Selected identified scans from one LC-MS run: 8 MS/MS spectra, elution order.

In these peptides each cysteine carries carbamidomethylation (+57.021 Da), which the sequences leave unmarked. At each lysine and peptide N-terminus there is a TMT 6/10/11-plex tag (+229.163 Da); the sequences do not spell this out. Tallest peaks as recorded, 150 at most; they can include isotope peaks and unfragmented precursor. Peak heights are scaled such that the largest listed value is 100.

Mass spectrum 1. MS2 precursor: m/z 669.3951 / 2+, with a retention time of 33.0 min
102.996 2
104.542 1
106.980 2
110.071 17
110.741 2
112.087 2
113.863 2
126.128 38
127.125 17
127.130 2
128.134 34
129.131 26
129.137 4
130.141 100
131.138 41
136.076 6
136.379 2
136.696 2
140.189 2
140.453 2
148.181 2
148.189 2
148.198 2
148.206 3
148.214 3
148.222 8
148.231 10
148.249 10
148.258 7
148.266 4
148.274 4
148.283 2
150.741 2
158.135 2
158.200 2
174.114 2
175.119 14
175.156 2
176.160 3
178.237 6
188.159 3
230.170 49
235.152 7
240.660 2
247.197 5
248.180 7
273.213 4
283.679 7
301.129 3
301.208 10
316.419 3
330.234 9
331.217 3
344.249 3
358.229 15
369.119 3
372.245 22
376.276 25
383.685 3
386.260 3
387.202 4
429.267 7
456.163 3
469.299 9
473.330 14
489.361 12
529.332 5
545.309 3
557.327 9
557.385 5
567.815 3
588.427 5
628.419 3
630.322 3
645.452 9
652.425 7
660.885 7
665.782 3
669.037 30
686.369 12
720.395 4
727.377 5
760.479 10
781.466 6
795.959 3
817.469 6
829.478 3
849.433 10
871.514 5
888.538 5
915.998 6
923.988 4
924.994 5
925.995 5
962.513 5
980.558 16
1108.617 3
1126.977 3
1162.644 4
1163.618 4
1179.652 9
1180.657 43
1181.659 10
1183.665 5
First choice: QAQEYLK
Estimated probability: 0.99
Mods: only the fixed ones
Formula: C55[13C]8H102N12[15N]2O17
Intensity explained: 50%
Labelled peaks:
- y1, 376.276
- y2, 489.361
- y3, 652.425
- y4, 781.466
- y6, 980.558
- b1, 358.229
- b2, 429.267
- b3, 557.327
- b4, 686.369
- b5, 849.433
- b6, 962.513
- a1, 330.234
- a3, 529.332
- parent-17^2+, 660.885
- immonium Y, 136.076
- cleaved tag, 230.170
- reporter ion, 126.128
- reporter ion, 127.125
- reporter ion, 127.130
- reporter ion, 128.134
- reporter ion, 129.131
- reporter ion, 129.137
- reporter ion, 130.141
- reporter ion, 131.138

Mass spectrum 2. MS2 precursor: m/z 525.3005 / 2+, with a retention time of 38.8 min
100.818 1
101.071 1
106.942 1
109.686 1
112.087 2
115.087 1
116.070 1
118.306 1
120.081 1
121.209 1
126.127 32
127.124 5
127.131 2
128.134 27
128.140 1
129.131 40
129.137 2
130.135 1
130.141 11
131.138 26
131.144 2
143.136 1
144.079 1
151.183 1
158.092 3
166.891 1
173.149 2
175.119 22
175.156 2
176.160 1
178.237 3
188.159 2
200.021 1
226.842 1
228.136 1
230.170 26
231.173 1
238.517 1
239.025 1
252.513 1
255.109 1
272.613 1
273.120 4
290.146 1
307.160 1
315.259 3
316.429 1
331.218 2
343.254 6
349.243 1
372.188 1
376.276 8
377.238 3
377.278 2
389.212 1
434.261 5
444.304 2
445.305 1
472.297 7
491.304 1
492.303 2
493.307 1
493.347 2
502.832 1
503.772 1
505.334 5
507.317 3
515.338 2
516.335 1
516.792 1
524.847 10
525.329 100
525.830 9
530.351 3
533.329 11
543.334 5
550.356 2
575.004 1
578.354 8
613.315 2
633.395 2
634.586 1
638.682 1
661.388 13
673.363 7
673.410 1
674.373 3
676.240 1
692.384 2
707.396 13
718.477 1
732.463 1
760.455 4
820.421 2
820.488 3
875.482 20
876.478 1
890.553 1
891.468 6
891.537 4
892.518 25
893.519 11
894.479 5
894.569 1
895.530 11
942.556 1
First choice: FGVQVDR
Estimated probability: 0.99
Mods: only the fixed ones
Formula: C44[13C]4H77N12[15N]O13
Intensity explained: 49%
Labelled peaks:
- y1, 175.119
- y2, 290.146
- y3, 389.212
- y6, 673.363
- b1, 377.238
- b2, 434.261
- b3, 533.329
- b4, 661.388
- b5, 760.455
- b6, 875.482
- y1-17, 158.092
- y2-17, 273.120
- y3-17, 372.188
- a1, 349.243
- a3, 505.334
- a4, 633.395
- a5, 732.463
- parent-17^2+, 516.792
- immonium Q, 101.071
- immonium R-17, 112.087
- immonium F, 120.081
- cleaved tag, 230.170
- reporter ion, 126.127
- reporter ion, 127.124
- reporter ion, 127.131
- reporter ion, 128.134
- reporter ion, 128.140
- reporter ion, 129.131
- reporter ion, 129.137
- reporter ion, 130.135
- reporter ion, 130.141
- reporter ion, 131.138
- reporter ion, 131.144
- cleaved tag 13C, 231.173
- b6 13C, 876.478

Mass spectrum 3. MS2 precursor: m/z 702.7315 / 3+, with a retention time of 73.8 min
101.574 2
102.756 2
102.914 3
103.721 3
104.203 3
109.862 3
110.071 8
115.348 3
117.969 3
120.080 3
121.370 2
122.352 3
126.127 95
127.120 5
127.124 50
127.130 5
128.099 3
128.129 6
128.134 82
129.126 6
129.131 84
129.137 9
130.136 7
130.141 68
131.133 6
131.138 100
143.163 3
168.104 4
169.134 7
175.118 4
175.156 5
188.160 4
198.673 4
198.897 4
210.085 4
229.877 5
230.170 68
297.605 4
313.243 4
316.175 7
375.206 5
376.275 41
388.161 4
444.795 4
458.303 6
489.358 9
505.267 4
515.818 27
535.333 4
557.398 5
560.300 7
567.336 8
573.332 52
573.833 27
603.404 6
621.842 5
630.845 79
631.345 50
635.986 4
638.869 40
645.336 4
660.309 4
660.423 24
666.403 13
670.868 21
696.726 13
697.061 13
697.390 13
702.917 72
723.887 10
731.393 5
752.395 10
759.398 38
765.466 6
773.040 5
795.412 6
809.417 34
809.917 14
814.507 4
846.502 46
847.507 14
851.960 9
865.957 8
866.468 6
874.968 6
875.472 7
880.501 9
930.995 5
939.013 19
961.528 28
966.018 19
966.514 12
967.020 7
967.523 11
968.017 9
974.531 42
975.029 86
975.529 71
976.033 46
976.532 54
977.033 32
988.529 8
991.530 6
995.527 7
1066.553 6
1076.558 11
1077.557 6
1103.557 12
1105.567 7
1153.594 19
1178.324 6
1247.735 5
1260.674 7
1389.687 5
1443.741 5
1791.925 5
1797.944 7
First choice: GGTLKDDDWGNIK
Estimated probability: 0.99
Mods: only the fixed ones
Formula: C85[13C]12H155N20[15N]3O28
Intensity explained: 56%
Labelled peaks:
- y1, 376.275
- y2, 489.358
- y3, 603.404
- y4, 660.423
- y5, 846.502
- y6, 961.528
- y7, 1076.558
- b5^2+, 458.303
- b6^2+, 515.818
- b7^2+, 573.332
- b8, 1260.674
- b8^2+, 630.845
- b9^2+, 723.887
- b10^2+, 752.395
- b11^2+, 809.417
- b12^2+, 865.957
- b8-18^2+, 621.842
- parent-18^3+, 696.726
- cleaved tag, 230.170
- reporter ion, 126.127
- reporter ion, 127.120
- reporter ion, 127.124
- reporter ion, 127.130
- reporter ion, 128.129
- reporter ion, 128.134
- reporter ion, 129.126
- reporter ion, 129.131
- reporter ion, 129.137
- reporter ion, 130.136
- reporter ion, 130.141
- reporter ion, 131.133
- reporter ion, 131.138
- b7^2+ 13C, 573.833
- b8^2+ 13C, 631.345
- parent-18^3+ 13C, 697.061
- parent-18^3+ 13C2, 697.390
- b11^2+ 13C, 809.917
- y5 13C, 847.507
- y7 13C, 1077.557

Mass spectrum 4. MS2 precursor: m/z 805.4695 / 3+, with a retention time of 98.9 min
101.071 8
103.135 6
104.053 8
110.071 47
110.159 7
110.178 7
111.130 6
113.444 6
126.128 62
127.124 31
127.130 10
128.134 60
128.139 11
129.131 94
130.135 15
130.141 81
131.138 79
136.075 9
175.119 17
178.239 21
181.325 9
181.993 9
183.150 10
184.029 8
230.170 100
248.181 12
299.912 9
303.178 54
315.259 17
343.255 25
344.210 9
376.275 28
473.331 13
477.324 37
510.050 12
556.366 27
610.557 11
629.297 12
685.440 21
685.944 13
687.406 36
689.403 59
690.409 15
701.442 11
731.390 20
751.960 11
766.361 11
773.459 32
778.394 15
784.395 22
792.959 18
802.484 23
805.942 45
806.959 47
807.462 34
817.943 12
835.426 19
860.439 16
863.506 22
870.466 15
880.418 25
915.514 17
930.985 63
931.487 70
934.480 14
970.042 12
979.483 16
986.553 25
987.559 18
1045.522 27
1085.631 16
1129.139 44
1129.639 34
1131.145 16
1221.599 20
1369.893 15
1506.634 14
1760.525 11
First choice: IMQEEGQPLKLPDTK
Estimated probability: 0.99
Mods: only the fixed ones
Formula: C99[13C]12H187N22[15N]3O31S
Intensity explained: 46%
Labelled peaks:
- y1, 376.275
- y2, 477.324
- y4, 689.403
- y5, 802.484
- y8, 1369.893
- y8^2+, 685.440
- b1, 343.255
- b4, 731.390
- b5, 860.439
- b7, 1045.522
- b11^2+, 863.506
- a1, 315.259
- immonium Q, 101.071
- immonium M, 104.053
- cleaved tag, 230.170
- reporter ion, 126.128
- reporter ion, 127.124
- reporter ion, 127.130
- reporter ion, 128.134
- reporter ion, 128.139
- reporter ion, 129.131
- reporter ion, 130.135
- reporter ion, 130.141
- reporter ion, 131.138
- y8^2+ 13C, 685.944
- y4 13C, 690.409
Apparently also in the isolation window: LVNMLDAVQENQHNM[+15.9949]EQR/3 at m/z 805.40, with y1 175.119, y2 303.178, b3 556.366, b4 687.406, b6 915.514, b7 986.553

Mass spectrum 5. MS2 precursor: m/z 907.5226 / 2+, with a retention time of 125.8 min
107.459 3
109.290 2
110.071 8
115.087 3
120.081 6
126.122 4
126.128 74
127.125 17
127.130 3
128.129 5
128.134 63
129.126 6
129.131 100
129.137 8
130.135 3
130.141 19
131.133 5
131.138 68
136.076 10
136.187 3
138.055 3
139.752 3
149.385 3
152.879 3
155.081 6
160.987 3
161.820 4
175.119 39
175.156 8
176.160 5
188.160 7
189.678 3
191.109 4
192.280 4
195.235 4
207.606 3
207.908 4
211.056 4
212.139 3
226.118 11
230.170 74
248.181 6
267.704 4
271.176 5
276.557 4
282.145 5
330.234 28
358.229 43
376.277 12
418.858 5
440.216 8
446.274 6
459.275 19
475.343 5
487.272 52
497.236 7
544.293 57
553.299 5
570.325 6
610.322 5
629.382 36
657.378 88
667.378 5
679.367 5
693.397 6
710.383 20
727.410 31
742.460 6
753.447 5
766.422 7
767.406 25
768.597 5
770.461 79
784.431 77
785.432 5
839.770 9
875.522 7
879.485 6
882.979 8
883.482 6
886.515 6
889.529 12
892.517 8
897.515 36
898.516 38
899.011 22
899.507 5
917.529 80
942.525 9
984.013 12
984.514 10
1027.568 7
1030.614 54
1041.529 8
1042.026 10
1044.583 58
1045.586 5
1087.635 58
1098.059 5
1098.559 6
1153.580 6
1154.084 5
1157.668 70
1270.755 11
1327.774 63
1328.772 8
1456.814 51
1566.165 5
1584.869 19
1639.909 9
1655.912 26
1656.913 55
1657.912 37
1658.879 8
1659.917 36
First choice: QEGIIFIGPPSSAIR
Estimated probability: 0.99
Mods: only the fixed ones
Formula: C80[13C]4H137N20[15N]O23
Intensity explained: 76%
Labelled peaks:
- y1, 175.119
- y4, 446.274
- y7, 727.410
- y8, 784.431
- y9, 897.515
- y10, 1044.583
- y11, 1157.668
- y12, 1270.755
- y13, 1327.774
- y14, 1456.814
- b1, 358.229
- b2, 487.272
- b3, 544.293
- b4, 657.378
- b5, 770.461
- b6, 917.529
- b7, 1030.614
- b8, 1087.635
- y2-17, 271.176
- y7-17, 710.383
- y8-18, 766.422
- y8-17, 767.406
- a1, 330.234
- a2, 459.275
- a4, 629.382
- a6, 889.529
- parent-18^2+, 898.516
- int(GP), 155.081
- int(PPS), 282.145
- int(PPSSA), 440.216
- int(PPSSAI), 553.299
- immonium F, 120.081
- cleaved tag, 230.170
- reporter ion, 126.122
- reporter ion, 126.128
- reporter ion, 127.125
- reporter ion, 127.130
- reporter ion, 128.129
- reporter ion, 128.134
- reporter ion, 129.126
- reporter ion, 129.131
- reporter ion, 129.137
- reporter ion, 130.135
- reporter ion, 130.141
- reporter ion, 131.133
- reporter ion, 131.138
- y8 13C, 785.432
- parent-18^2+ 13C, 899.011
- parent-18^2+ 13C2, 899.507
- y10 13C, 1045.586
- y13 13C, 1328.772

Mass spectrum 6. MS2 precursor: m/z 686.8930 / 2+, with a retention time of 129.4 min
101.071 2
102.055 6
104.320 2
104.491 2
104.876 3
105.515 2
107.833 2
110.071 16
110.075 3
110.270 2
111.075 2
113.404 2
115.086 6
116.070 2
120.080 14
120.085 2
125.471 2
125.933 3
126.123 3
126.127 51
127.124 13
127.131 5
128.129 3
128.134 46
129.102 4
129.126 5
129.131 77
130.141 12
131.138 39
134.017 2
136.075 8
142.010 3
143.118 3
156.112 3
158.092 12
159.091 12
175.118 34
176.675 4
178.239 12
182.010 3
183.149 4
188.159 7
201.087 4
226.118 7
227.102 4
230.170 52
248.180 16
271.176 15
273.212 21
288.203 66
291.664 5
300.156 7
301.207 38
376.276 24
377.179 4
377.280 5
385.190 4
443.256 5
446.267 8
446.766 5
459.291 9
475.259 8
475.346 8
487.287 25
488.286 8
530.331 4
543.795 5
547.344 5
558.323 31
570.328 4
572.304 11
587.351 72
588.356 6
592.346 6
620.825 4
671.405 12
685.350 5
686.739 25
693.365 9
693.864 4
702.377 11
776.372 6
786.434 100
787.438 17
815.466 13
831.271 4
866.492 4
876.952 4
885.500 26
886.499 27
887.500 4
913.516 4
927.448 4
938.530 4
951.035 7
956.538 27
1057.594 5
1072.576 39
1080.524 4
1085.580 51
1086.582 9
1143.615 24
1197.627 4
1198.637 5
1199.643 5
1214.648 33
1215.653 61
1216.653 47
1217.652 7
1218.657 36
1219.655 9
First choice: AWALDVAELR
Estimated probability: 0.99
Mods: only the fixed ones
Formula: C60[13C]4H102N15[15N]O17
Intensity explained: 64%
Labelled peaks:
- y1, 175.118
- y2, 288.203
- y5, 587.351
- y6, 702.377
- y7, 815.466
- y8, 886.499
- y9, 1072.576
- b1, 301.207
- b2, 487.287
- b3, 558.323
- b4, 671.405
- b5, 786.434
- b6, 885.500
- b7, 956.538
- b8, 1085.580
- y1-17, 158.092
- y2-17, 271.176
- y5-17, 570.328
- b7-18, 938.530
- a1, 273.212
- a2, 459.291
- a3, 530.331
- int(AE), 201.087
- int(ALD), 300.156
- immonium E, 102.055
- immonium W, 159.091
- cleaved tag, 230.170
- reporter ion, 126.123
- reporter ion, 126.127
- reporter ion, 127.124
- reporter ion, 127.131
- reporter ion, 128.129
- reporter ion, 128.134
- reporter ion, 129.126
- reporter ion, 129.131
- reporter ion, 130.141
- reporter ion, 131.138
- b2 13C, 488.286
- y5 13C, 588.356
- b5 13C, 787.438
- y8 13C, 887.500
- b8 13C, 1086.582

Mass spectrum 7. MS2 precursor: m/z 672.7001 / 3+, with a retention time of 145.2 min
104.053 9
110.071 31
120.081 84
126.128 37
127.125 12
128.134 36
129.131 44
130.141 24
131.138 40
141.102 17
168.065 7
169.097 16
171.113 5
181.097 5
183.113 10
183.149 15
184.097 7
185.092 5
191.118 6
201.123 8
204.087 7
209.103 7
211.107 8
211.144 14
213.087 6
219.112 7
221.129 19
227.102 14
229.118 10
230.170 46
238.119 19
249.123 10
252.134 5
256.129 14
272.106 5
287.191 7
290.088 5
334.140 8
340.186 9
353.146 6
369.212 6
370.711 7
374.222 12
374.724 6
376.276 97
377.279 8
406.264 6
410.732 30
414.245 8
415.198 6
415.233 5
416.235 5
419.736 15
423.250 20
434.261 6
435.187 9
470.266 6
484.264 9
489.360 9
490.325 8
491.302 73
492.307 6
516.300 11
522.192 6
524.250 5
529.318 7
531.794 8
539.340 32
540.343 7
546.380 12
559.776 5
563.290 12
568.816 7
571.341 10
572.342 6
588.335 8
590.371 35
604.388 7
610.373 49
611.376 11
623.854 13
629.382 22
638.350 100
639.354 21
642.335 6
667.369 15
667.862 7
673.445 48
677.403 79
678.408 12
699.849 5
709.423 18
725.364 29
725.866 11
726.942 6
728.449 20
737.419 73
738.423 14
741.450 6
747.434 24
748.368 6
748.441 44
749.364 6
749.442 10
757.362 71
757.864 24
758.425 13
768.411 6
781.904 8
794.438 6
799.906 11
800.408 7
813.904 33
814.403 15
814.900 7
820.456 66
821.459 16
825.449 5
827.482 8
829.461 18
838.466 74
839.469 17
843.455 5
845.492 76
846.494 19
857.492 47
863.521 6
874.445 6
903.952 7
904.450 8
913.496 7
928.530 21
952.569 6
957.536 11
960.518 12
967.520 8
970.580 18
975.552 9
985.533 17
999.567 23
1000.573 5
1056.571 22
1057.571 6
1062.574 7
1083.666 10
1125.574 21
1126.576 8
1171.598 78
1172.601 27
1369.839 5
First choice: GFGFVTFADPASVDK
Estimated probability: 0.99
Mods: only the fixed ones
Formula: C89[13C]8H144N18[15N]2O26
Intensity explained: 58%
Labelled peaks:
- y1, 376.276
- y2, 491.302
- y3, 590.371
- y4, 677.403
- y5, 748.441
- y6, 845.492
- y6^2+, 423.250
- y7, 960.518
- b1, 287.191
- b2, 434.261
- b4, 638.350
- b5, 737.419
- b6, 838.466
- b7, 985.533
- b8, 1056.571
- b9, 1171.598
- y6-18, 827.482
- y6-18^2+, 414.245
- b6-18, 820.456
- b7-18, 967.520
- a2, 406.264
- a5, 709.423
- a7, 957.536
- int(PA-28), 141.102
- int(PA), 169.097
- int(VT-18), 183.113
- int(DP-28), 185.092
- int(FA-28), 191.118
- int(VT), 201.123
- int(DP), 213.087
- int(FA), 219.112
- int(TF-28), 221.129
- int(PAS-18), 238.119
- int(TF), 249.123
- int(PAS), 256.129
- int(FAD), 334.140
- int(TFAD), 435.187
- immonium F, 120.081
- cleaved tag, 230.170
- reporter ion, 126.128
- reporter ion, 127.125
- reporter ion, 128.134
- reporter ion, 129.131
- reporter ion, 130.141
- reporter ion, 131.138
- y1 13C, 377.279
- y2 13C, 492.307
- b4 13C, 639.354
- y4 13C, 678.408
- b5 13C, 738.423
- y5 13C, 749.442
- b6-18 13C, 821.459
- b6 13C, 839.469
- y6 13C, 846.494
- b8 13C, 1057.571
- b9 13C, 1172.601

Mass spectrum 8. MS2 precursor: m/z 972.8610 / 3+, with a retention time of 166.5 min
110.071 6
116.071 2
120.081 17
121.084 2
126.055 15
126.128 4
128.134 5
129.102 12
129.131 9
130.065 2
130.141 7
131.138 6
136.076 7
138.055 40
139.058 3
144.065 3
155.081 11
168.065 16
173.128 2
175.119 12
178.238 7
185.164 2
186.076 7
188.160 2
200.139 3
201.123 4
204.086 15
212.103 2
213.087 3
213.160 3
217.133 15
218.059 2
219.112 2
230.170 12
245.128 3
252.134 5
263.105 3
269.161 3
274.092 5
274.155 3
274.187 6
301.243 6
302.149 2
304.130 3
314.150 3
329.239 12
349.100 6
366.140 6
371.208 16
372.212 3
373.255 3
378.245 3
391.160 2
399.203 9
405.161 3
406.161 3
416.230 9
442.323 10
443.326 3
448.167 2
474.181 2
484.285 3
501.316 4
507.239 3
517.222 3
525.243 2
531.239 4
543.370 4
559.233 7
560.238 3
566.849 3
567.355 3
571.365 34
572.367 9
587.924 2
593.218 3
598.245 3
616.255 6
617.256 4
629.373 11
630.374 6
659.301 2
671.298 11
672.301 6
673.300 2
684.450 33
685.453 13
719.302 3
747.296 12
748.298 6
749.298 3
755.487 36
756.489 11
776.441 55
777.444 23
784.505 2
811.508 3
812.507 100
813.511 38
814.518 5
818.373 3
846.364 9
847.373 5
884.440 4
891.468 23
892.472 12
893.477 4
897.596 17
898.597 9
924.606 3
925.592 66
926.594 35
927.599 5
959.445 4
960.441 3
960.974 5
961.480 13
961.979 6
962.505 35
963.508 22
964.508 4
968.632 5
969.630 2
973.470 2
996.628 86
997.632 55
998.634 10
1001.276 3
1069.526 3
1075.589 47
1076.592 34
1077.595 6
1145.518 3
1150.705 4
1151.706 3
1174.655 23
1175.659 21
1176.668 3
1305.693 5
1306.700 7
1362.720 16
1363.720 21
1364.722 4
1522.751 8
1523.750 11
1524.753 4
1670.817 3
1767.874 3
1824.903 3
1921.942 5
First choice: VLELAGLAPGPFCGMVLADFGAQVVR
Estimated probability: 0.99
Mods: only the fixed ones
Formula: C130[13C]4H215N32[15N]O35S2
Intensity explained: 77%
Labelled peaks:
- y1, 175.119
- y2, 274.187
- y3, 373.255
- y4, 501.316
- y6, 629.373
- y7, 776.441
- y8, 891.468
- y9, 962.505
- y10, 1075.589
- y11, 1174.655
- y12, 1305.693
- y13, 1362.720
- y14, 1522.751
- y18^2+, 960.974
- b1, 329.239
- b2, 442.323
- b3, 571.365
- b4, 684.450
- b5, 755.487
- b6, 812.507
- b7, 925.592
- b8, 996.628
- b10, 1150.705
- y4-17, 484.285
- a1, 301.243
- a3, 543.370
- a7, 897.596
- a8, 968.632
- int(PG), 155.081
- int(VL-28), 185.164
- int(VL), 213.160
- int(PF-28), 217.133
- int(CG), 218.059
- int(PF), 245.128
- int(PGP), 252.134
- int(DF), 263.105
- int(GPF), 302.149
- int(CGM), 349.100
- int(ADFG), 391.160
- int(PGPF), 399.203
- int(PFC), 405.161
- int(CGMV), 448.167
- int(PGPFC), 559.233
- int(PFCGM), 593.218
- int(PGPFCG), 616.255
- immonium F, 120.081
- cleaved tag, 230.170
- reporter ion, 126.128
- reporter ion, 128.134
- reporter ion, 129.131
- reporter ion, 130.141
- reporter ion, 131.138
- immonium F 13C, 121.084
- b2 13C, 443.326
- int(PGPFC) 13C, 560.238
- b3 13C, 572.367
- int(PGPFCG) 13C, 617.256
- y6 13C, 630.374
- b4 13C, 685.453
- b5 13C, 756.489
- y7 13C, 777.444
- b6 13C, 813.511
- b6 13C2, 814.518
- y8 13C, 892.472
- y8 13C2, 893.477
- a7 13C, 898.597
- b7 13C, 926.594
- b7 13C2, 927.599
- y9 13C, 963.508
- y9 13C2, 964.508
- a8 13C, 969.630
- b8 13C, 997.632
- b8 13C2, 998.634
- y10 13C, 1076.592
- y10 13C2, 1077.595
- b10 13C, 1151.706
- y11 13C, 1175.659
- y11 13C2, 1176.668
- y12 13C, 1306.700
- y13 13C, 1363.720
- y13 13C2, 1364.722
- y14 13C, 1523.750
- y14 13C2, 1524.753

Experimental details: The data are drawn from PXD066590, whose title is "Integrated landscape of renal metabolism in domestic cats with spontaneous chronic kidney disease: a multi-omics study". The sample derives from Felis catus. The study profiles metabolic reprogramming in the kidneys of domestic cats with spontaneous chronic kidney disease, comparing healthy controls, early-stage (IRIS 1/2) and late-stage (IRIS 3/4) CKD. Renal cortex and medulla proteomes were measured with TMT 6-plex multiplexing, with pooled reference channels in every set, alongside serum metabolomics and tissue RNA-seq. The digestion used trypsin. Instrument for these spectra: Orbitrap Fusion Lumos.